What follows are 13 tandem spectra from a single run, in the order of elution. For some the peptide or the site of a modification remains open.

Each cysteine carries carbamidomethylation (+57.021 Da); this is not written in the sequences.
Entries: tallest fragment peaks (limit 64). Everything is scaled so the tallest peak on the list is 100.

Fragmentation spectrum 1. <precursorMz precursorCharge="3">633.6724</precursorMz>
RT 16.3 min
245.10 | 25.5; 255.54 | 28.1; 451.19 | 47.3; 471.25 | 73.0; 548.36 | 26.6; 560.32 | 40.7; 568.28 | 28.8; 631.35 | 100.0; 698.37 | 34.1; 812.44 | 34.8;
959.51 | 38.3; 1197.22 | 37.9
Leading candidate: KGGDIINNQQTVAGNNKK, 90%
Mods: none | Monoisotopic mass: 1897.9970 Da | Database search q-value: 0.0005
Assignments: y5 at 560.32; y6 at 631.35; y9 at 959.51; b5 at 471.25; b7 at 698.37; b8 at 812.44

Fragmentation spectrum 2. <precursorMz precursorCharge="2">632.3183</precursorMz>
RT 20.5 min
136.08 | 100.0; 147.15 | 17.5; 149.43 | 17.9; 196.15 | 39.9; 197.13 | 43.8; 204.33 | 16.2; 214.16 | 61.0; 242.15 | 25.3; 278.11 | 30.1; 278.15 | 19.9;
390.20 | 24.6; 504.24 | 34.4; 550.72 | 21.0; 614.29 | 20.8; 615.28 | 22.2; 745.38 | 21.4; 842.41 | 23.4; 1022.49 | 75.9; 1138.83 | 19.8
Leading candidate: QIYNIQNNEK, 90%
Mods: none | Monoisotopic mass: 1262.6255 Da | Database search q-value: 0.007
Assignments: y3 at 390.20; y4 at 504.24; y6 at 745.38; y8 at 1022.49; b2 at 242.15; y5-H2O at 614.29; y5-NH3 at 615.28; y7-NH3 at 842.41; a2 at 214.16; int(YN) at 278.11; imm Y at 136.08

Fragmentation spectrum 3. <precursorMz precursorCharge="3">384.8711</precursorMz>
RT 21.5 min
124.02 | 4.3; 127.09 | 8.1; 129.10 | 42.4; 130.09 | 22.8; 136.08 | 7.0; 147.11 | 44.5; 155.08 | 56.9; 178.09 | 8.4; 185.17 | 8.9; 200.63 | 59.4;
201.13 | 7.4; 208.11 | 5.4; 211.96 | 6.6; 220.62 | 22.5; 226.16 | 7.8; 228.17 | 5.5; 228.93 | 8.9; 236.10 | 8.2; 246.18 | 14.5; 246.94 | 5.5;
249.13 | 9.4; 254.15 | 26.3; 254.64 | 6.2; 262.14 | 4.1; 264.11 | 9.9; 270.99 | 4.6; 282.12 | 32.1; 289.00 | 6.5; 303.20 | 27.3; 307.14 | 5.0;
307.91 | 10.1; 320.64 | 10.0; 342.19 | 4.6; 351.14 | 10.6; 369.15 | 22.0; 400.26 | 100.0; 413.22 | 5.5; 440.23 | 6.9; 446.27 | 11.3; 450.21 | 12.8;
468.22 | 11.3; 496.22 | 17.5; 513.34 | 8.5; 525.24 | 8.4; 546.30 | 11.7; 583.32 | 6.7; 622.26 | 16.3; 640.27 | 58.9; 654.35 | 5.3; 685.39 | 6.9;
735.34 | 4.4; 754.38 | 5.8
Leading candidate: SGHSVGDLPGVK, 99%
Mods: none | Monoisotopic mass: 1151.5935 Da | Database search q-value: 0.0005
Assignments: y1 at 147.11; y2 at 246.18; y3 at 303.20; y4 at 400.26; y4++ at 200.63; y5 at 513.34; y7 at 685.39; b3 at 282.12; b4 at 369.15; b5 at 468.22; b6 at 525.24; b7 at 640.27; b7++ at 320.64; y1-H2O at 129.10; y1-NH3 at 130.09; y2-H2O at 228.17; b3-H2O at 264.11; b4-H2O at 351.14; b5-H2O at 450.21; b7-H2O at 622.26; b8-H2O at 735.34; int(PG-CO) at 127.09; int(PG) at 155.08; int(PGV) at 254.15

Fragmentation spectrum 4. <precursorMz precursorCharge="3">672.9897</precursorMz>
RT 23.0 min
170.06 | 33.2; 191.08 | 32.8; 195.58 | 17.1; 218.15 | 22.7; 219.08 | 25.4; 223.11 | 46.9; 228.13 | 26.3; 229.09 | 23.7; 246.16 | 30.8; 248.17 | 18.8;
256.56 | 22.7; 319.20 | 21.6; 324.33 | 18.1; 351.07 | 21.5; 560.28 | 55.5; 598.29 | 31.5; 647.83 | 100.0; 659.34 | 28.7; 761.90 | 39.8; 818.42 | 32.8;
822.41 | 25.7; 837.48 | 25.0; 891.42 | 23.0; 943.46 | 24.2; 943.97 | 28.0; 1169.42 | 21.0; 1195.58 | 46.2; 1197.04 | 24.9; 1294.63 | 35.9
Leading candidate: MSYNNIVTNNRNYNTAK, 90%
Mods: none | Monoisotopic mass: 2015.9483 Da | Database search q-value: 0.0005
Assignments: y2 at 218.15; y3 at 319.20; y10 at 1195.58; y10++ at 598.29; y11 at 1294.63; y11++ at 647.83; y14++ at 818.42; y16++ at 943.46; b2 at 219.08; a2 at 191.08; int(NI) at 228.13; int(NN) at 229.09

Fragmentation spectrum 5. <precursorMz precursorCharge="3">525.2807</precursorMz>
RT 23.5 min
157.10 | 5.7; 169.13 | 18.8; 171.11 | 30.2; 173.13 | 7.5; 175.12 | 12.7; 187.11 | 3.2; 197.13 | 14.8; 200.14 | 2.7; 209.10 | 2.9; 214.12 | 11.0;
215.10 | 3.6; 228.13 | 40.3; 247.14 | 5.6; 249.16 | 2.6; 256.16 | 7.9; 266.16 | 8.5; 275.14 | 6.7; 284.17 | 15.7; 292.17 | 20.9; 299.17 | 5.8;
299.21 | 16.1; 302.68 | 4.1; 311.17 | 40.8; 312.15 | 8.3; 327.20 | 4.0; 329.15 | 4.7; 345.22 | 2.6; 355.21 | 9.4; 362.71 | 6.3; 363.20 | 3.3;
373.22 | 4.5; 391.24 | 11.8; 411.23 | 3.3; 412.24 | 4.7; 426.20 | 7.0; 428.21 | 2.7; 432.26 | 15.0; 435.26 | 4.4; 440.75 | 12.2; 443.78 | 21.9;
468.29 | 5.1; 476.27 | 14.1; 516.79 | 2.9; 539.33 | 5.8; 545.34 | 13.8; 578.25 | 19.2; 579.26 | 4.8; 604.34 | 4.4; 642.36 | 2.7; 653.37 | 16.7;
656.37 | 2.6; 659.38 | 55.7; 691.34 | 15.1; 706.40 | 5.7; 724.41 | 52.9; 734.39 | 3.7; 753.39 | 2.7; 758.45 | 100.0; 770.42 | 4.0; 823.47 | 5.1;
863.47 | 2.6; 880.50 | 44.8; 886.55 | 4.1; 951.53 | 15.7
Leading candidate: SLKVNNNLISSNDR, 90%
Mods: none | Monoisotopic mass: 1572.8220 Da | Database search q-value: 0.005
Assignments: y1 at 175.12; y5 at 578.25; y6 at 691.34; b6 at 656.37; b7 at 770.42; b7-NH3 at 753.39; a2 at 173.13
Further peaks fit a co-eluting peptide: YKVNLSVAR (2+), giving b2 at 292.17; y3 at 345.22; b3 at 391.24; y4 at 432.26; y5 at 545.34; y6 at 659.38; y7 at 758.45; y8 at 886.55

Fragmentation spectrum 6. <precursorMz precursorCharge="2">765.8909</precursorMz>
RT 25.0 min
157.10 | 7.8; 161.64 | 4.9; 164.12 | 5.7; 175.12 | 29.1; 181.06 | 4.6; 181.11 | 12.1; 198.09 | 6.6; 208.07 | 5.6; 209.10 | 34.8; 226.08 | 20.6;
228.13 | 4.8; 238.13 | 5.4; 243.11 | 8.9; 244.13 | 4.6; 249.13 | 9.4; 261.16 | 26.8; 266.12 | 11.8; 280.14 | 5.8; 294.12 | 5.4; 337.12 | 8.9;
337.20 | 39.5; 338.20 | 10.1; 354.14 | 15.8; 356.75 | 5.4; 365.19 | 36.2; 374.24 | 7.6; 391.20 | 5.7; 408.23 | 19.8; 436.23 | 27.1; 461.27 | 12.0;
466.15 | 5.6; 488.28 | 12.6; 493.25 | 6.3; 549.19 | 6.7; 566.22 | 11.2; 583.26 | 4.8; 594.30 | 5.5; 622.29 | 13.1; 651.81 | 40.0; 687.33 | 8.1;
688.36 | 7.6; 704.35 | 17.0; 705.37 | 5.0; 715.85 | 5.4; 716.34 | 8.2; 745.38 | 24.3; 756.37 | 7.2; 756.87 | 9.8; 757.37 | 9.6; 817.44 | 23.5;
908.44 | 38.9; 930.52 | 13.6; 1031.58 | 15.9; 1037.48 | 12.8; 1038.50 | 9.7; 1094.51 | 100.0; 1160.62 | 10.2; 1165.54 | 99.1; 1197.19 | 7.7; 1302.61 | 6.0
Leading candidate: QNQETIINESINK, 99%
Mods: none | Monoisotopic mass: 1529.7686 Da | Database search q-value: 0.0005
Assignments: y2 at 261.16; y3 at 374.24; y4 at 461.27; y6 at 704.35; y7 at 817.44; y8 at 930.52; y9 at 1031.58; y10 at 1160.62; b2 at 243.11; y2-NH3 at 244.13; y6-NH3 at 687.33; b2-NH3 at 226.08; b3-NH3 at 354.14; b5-H2O at 583.26; p-H2O++ at 756.87

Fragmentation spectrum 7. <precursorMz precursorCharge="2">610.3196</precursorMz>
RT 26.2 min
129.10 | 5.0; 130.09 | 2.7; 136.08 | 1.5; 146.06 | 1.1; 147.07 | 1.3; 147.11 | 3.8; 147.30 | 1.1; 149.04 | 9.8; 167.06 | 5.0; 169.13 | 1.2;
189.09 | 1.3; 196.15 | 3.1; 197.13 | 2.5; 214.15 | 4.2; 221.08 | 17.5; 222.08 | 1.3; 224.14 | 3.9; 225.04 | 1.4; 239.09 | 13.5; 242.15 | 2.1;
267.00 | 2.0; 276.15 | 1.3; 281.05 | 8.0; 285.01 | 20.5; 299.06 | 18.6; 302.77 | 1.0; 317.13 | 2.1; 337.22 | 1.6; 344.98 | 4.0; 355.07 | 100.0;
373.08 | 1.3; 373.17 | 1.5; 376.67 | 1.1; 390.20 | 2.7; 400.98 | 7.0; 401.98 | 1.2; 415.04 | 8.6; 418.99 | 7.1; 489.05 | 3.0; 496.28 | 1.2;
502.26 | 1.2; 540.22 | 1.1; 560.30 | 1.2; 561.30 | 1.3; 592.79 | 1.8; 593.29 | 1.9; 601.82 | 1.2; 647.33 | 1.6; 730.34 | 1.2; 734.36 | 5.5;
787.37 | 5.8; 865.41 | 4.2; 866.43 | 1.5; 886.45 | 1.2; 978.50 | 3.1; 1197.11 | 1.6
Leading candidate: QLIMSSGINEK, 90%
Mods: none | Monoisotopic mass: 1218.6278 Da | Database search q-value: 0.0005
Assignments: y1 at 147.11; y2 at 276.15; y3 at 390.20; y5 at 560.30; y6 at 647.33; y7 at 734.36; y8 at 865.41; y9 at 978.50; b2 at 242.15; y1-H2O at 129.10; y1-NH3 at 130.09; y3-NH3 at 373.17; b2-H2O at 224.14; b3-H2O at 337.22; a2 at 214.15

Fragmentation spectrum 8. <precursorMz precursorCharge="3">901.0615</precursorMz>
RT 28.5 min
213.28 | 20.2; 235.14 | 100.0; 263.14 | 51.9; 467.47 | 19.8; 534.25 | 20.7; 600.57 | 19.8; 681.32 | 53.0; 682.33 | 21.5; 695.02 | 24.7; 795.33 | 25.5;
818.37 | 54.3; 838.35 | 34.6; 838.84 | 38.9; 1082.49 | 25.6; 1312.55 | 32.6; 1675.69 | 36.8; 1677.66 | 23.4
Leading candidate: YVTGTNYQVSNYNDTYHFNNMR, 90%
Mods: none | Monoisotopic mass: 2700.1663 Da | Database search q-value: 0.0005
Assignments: y4 at 534.25; y5 at 681.32; y6 at 818.37; y8 at 1082.49; y13 at 1675.69; y13++ at 838.35; b2 at 263.14; a2 at 235.14

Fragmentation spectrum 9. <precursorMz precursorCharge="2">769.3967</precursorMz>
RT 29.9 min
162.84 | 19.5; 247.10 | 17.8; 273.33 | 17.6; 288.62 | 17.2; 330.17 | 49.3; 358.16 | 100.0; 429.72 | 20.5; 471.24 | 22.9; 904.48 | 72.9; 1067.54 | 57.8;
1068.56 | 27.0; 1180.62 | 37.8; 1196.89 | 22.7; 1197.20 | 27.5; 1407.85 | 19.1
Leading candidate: [Acetyl]-SDILYGNSLSNGKK, 60%
Assignments: y9 at 904.48; y10 at 1067.54; y11 at 1180.62; b3 at 358.16; b4 at 471.24; a3 at 330.17

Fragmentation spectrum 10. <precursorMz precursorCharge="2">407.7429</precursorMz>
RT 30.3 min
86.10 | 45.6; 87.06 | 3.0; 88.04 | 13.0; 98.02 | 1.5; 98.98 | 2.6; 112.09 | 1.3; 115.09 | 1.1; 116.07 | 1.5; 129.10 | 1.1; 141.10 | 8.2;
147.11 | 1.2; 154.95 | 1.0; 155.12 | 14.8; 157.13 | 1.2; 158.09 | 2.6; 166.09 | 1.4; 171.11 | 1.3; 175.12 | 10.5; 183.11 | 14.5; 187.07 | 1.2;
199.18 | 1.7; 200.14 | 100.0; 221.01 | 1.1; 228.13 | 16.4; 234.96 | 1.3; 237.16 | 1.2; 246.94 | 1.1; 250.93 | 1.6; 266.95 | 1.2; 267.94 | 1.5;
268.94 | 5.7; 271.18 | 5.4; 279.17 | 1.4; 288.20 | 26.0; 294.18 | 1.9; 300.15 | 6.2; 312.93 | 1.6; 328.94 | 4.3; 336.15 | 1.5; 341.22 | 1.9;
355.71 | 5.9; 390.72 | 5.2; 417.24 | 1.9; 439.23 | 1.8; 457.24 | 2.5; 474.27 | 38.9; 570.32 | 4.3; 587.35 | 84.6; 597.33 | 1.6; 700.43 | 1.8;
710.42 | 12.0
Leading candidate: NILGELR, 99%
Mods: none | Monoisotopic mass: 813.4709 Da | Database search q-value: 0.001
Assignments: y1 at 175.12; y2 at 288.20; y3 at 417.24; y4 at 474.27; y5 at 587.35; y5++ at 294.18; y6 at 700.43; b2 at 228.13; b3 at 341.22; y1-NH3 at 158.09; y2-NH3 at 271.18; y4-NH3 at 457.24; y5-NH3 at 570.32; a1 at 87.06; a2 at 200.14; int(LG) at 171.11; int(GE) at 187.07; int(LGE) at 300.15; imm L/I at 86.10; imm R-NH3 at 112.09

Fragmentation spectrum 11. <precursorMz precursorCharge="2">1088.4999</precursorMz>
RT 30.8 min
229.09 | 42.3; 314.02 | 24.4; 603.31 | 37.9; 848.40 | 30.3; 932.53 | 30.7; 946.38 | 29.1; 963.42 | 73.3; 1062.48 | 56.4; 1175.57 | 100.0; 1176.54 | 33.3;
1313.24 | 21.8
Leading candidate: NNSTNENNILVDNMNDNLK, 90%
Mods: none | Monoisotopic mass: 2174.9862 Da | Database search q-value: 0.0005
Assignments: y5 at 603.31; y7 at 848.40; y8 at 963.42; y9 at 1062.48; y10 at 1175.57; b2 at 229.09; y8-NH3 at 946.38

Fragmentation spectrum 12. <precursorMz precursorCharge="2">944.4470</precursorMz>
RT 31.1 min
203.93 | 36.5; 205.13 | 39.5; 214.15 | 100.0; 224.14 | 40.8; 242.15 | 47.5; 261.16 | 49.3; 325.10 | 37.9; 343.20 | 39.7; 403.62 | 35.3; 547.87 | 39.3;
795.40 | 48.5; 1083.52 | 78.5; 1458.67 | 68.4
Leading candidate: QLTSPMFSSNSYGNINK, 90%
Mods: none | Monoisotopic mass: 1886.8833 Da | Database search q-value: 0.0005
Assignments: y2 at 261.16; y7 at 795.40; y10 at 1083.52; y13 at 1458.67; b2 at 242.15; b3 at 343.20; b2-H2O at 224.14; a2 at 214.15

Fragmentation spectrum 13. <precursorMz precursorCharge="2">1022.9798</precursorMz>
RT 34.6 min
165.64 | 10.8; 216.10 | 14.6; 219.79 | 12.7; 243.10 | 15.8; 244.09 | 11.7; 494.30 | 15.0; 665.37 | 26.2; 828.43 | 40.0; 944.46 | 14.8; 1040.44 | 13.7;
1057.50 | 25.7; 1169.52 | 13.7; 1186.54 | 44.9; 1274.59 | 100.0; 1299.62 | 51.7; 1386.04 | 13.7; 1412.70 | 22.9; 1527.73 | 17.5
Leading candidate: SSTNQDILENDYGNSFLK, 90%
Mods: none | Monoisotopic mass: 2043.9385 Da | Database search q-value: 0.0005
Assignments: y4 at 494.30; y6 at 665.37; y7 at 828.43; y9 at 1057.50; y10 at 1186.54; y11 at 1299.62; y12 at 1412.70; y13 at 1527.73; y10-NH3 at 1169.52; int(TN) at 216.10; int(QD) at 244.09

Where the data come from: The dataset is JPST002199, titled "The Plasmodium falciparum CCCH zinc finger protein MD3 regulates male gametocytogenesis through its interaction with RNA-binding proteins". Recorded for this sample: organism: Plasmodium falciparum. Digest: trypsin. The experiment used HCD for fragmentation.